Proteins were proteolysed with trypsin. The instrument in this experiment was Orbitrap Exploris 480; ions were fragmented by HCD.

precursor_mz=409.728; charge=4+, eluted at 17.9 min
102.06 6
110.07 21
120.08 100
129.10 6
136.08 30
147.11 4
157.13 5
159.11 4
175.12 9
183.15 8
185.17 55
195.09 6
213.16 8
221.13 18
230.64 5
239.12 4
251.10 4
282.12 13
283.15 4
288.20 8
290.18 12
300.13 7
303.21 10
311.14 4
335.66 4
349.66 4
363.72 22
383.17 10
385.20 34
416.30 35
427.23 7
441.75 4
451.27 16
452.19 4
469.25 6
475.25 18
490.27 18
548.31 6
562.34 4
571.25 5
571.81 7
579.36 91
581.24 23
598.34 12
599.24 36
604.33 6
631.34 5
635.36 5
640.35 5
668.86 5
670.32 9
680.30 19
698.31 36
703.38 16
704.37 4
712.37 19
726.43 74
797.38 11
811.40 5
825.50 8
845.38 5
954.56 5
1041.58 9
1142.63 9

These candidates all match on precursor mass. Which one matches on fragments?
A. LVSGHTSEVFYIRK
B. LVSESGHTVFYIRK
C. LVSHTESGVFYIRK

LVSGHTSEVFYIRK, labeled A. Matches (b and y ions) = 18 for A, 14 for B and 13 for C.

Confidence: 99%
Labelled peaks:
mz,ion
147.11,y(1)
303.21,y(2)
416.30,y(3)
579.36,y(4)
290.18,y(4) 2+
726.43,y(5)
363.72,y(5) 2+
825.50,y(6)
1041.58,y(8)
1142.63,y(9)
571.81,y(9) 2+
640.35,y(10) 2+
427.23,y(10) 3+
668.86,y(11) 2+
712.37,y(12) 2+
475.25,y(12) 3+
213.16,b(2)
811.40,b(8)
129.10,y(1)-H2O
562.34,y(4)-NH3
631.34,y(10)-H2O 2+
185.17,a(2)
195.09,int GH
239.12,int HT
282.12,int SGH
283.15,int FY-CO
311.14,int FY
383.17,int SGHT
102.06,imm(E)
110.07,imm(H)
120.08,imm(F)
136.08,imm(Y)